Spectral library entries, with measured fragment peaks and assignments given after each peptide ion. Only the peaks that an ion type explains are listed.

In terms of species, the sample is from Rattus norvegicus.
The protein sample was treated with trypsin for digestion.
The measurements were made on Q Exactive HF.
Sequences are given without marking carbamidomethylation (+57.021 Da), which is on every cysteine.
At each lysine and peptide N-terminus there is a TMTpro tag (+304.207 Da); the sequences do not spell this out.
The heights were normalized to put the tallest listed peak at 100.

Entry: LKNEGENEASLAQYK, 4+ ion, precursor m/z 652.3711
- (136.076, 14) = imm Y
- (173.129, 4) = int(SL-CO)
- (183.113, 4) = int(SL-H2O)
- (200.103, 6) = int(AQ)
- (201.123, 4) = int(SL)
- (226.082, 3) = int(NE-H2O)
- (244.093, 5) = int(NE)
- (305.215, 7) = intact tag
- (418.299, 5) = b1+
- (451.320, 59) = y1+
- (614.384, 58) = y2+
- (724.432, 11) = y3-H2O+
- (725.416, 18) = y3-NH3+
- (742.442, 24) = y3+
- (796.452, 3) = y4-NH3+
- (813.479, 17) = y4+
- (850.601, 12) = b2+
- (964.643, 13) = b3+
- (1093.687, 30) = b4+
- (1150.708, 20) = b5+
- (1251.756, 7) = a6+
- (1261.737, 5) = b6-H2O+
- (1279.751, 60) = b6+
- (1365.797, 3) = a7+
- (1376.770, 5) = b7-NH3+
- (1393.793, 56) = b7+
- (1494.842, 12) = a8+
- (1505.815, 8) = b8-NH3+
- (1522.836, 88) = b8+
- (1565.880, 5) = a9+
- (1576.849, 4) = b9-NH3+
- (1593.874, 44) = b9+
- (1652.911, 12) = a10+
- (1662.894, 100) = b10-H2O+
- (1680.905, 63) = b10+
- (1765.993, 3) = a11+
- (1775.979, 11) = b11-H2O+
- (1793.992, 8) = b11+
- (1865.026, 7) = b12+
Confidence: 99%

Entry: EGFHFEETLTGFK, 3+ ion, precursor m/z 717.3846
- (110.071, 62) = imm H
- (120.081, 23) = imm F
- (305.215, 10) = intact tag
- (388.207, 35) = b4++
- (434.257, 6) = b1+
- (451.320, 47) = y1+
- (461.741, 10) = b5++
- (491.278, 8) = b2+
- (598.389, 27) = y2+
- (610.352, 15) = a3+
- (638.348, 80) = b3+
- (655.413, 72) = y3+
- (747.412, 5) = a4+
- (756.458, 100) = y4+
- (775.406, 41) = b4+
- (869.542, 10) = y5+
- (970.590, 5) = y6+
Confidence: 99%

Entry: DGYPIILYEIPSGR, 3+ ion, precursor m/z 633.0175
- (136.076, 42) = imm Y
- (175.119, 6) = y1+
- (183.149, 5) = int(PI-CO)
- (185.092, 2) = int(PS)
- (199.181, 3) = int(II-CO)
- (211.144, 4) = int(PI)
- (227.176, 2) = int(II)
- (243.134, 2) = int(EI)
- (249.160, 5) = int(LY-CO)
- (265.119, 3) = int(YE-CO)
- (277.155, 4) = int(LY)
- (293.114, 7) = int(YE)
- (302.146, 2) = y3-NH3+
- (305.215, 5) = intact tag
- (399.199, 13) = y4-NH3+
- (406.198, 4) = int(LYE)
- (416.226, 32) = y4+
- (420.242, 4) = b1+
- (477.263, 12) = b2+
- (529.310, 25) = y5+
- (612.332, 15) = a3+
- (640.327, 100) = b3+
- (658.353, 26) = y6+
- (737.379, 25) = b4+
- (821.415, 50) = y7+
- (822.470, 10) = a5+
- (850.464, 74) = b5+
- (934.498, 33) = y8+
- (963.549, 22) = b6+
- (1047.584, 19) = y9+
- (1076.633, 4) = b7+
- (1160.670, 2) = y10+
Confidence: 99%

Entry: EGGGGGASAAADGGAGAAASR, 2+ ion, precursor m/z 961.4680
- (175.119, 2) = y1+
- (305.214, 1) = intact tag
- (434.257, 6) = b1+
- (491.279, 1) = b2+
- (532.284, 1) = y6+
- (548.300, 1) = b3+
- (662.343, 1) = b5+
- (717.364, 33) = y9+
- (790.400, 3) = b7+
- (832.392, 2) = y10+
- (877.434, 2) = b8+
- (903.428, 2) = y11+
- (948.473, 2) = b9+
- (974.466, 1) = y12+
- (975.466, 1) = y12+ M+1
- (1019.507, 2) = b10+
- (1045.503, 1) = y13+
- (1090.543, 2) = b11+
- (1132.533, 2) = y14+
- (1205.572, 9) = b12+
- (1488.681, 9) = y20+
- (1921.929, 100) = precursor+
Confidence: 99%